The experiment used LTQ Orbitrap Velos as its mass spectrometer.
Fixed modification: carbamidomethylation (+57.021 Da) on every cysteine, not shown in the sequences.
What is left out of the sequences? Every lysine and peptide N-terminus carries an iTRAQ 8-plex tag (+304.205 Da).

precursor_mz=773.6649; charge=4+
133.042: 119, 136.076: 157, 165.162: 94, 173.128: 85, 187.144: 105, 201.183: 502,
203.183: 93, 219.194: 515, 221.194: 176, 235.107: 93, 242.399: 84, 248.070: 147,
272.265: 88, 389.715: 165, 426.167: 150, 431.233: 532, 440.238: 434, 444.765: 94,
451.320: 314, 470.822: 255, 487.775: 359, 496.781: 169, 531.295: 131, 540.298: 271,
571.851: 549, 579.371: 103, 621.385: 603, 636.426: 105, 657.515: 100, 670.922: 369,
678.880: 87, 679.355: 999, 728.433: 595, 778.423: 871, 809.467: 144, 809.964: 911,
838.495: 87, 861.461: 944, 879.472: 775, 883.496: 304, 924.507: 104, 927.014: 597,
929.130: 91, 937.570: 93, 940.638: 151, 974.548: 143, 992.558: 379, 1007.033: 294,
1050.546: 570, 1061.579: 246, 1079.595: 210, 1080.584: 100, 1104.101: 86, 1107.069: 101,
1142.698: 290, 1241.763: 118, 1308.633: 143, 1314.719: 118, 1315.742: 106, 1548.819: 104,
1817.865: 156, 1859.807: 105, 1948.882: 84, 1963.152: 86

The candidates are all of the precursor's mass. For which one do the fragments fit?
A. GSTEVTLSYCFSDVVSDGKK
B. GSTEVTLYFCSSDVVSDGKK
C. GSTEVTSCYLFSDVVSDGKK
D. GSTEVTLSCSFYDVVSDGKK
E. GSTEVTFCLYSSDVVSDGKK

D
Tally of matched b and y ions: 17 for A, 15 for B, 13 for C, 19 for D and 13 for E.

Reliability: almost certain
Fragment annotation: C(cam) immonium (133.042); Y immonium (136.076); internal-SF (235.107); internal-SC (248.070); internal-FYD (426.167); y(1) (451.320); y(3)(2+) (470.822); y(5)(2+) (571.851); y(6)(2+) (621.385); y(7)(2+) (670.922); b(4) (679.355); y(8)(2+) (728.433); b(5) (778.423); y(9)(2+) (809.964); b(6)-H2O (861.461); b(6) (879.472); y(10)(2+) (883.496); y(11)(2+) (927.014); y(3) (940.638); b(7)-H2O (974.548); b(7) (992.558); y(12)(2+) (1007.033); y(13)(2+) (1050.546); b(8)-H2O (1061.579); b(8) (1079.595); b(8) M+1 (1080.584); y(5) (1142.698); y(6) (1241.763); b(10)-H2O (1308.633)